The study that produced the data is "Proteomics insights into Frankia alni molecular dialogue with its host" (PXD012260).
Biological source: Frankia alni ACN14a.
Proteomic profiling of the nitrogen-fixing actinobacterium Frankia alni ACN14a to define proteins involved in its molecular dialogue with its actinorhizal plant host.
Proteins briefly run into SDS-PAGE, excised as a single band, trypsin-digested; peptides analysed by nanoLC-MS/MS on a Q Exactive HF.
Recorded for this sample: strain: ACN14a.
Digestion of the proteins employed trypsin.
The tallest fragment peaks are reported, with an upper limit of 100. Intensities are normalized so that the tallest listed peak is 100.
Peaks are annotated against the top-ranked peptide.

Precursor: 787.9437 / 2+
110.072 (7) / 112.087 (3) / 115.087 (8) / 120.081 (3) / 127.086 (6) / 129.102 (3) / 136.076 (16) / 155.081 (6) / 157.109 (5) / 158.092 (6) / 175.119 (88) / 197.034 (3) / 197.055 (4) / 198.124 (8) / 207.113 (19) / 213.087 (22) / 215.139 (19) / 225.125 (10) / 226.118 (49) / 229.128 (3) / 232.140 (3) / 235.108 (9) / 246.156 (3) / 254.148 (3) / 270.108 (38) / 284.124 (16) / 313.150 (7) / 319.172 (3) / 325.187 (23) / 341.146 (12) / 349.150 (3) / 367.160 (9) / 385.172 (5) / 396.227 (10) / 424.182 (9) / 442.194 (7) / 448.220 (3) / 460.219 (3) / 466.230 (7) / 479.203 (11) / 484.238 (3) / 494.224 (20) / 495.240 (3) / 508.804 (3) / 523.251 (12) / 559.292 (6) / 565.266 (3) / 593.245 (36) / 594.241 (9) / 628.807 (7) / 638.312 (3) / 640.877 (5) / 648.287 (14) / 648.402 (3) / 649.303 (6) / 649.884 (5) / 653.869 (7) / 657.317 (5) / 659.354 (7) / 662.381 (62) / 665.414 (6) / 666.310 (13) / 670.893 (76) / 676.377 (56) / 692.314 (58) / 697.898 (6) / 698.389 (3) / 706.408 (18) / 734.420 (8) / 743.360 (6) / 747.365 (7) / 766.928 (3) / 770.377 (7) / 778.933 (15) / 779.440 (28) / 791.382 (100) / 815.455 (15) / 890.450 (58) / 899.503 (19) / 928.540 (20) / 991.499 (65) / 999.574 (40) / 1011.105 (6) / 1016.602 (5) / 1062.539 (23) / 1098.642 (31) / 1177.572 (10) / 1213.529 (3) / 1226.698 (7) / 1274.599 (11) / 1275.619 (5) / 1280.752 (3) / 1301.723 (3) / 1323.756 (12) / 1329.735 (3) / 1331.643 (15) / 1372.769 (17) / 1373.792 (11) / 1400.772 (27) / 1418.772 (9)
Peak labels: 175.119 (y1) | 246.156 (y2) | 676.377 (y6) | 1016.602 (y9) | 508.804 (y9²⁺) | 670.893 (y12²⁺) | 706.408 (y13²⁺) | 235.108 (b2) | 460.219 (b4) | 559.292 (b5) | 899.503 (b8) | 1329.735 (b12) | 1400.772 (b13) | 157.109 (y1-H2O) | 158.092 (y1-NH3) | 229.128 (y2-NH3) | 659.354 (y6-NH3) | 815.455 (y7-NH3) | 928.540 (y8-NH3) | 999.574 (y9-NH3) | 1098.642 (y10-NH3) | 1226.698 (y11-NH3) | 1323.756 (y12-NH3) | 662.381 (y12-NH3²⁺) | 697.898 (y13-NH3²⁺) | 207.113 (a2) | 1372.769 (a13) | 778.933 (prec-H2O²⁺) | 325.187 (int(PQV)) | 396.227 (int(APQV)) | 665.414 (int(PQVALR)) | 112.087 (imm R-NH3) | 136.076 (imm Y) | 779.440 (prec-H2O²⁺ iso1)
Likeliest peptide: YAPQVALRPGYLAR
Certainty: 0.99
Other possibilities: none
Elemental formula: C73H115N21O18
Monoisotopic mass: 1573.8729 Da
Bonds covered: 7 of 13
Protein match: FMN-dependent alpha-hydroxy acid dehydrogenase (FRAAL3579, Q0RJT8)
Observed mass: 1573.873 Da
Stretches of unproven order: P3-Q4, A6-R8, P9-L12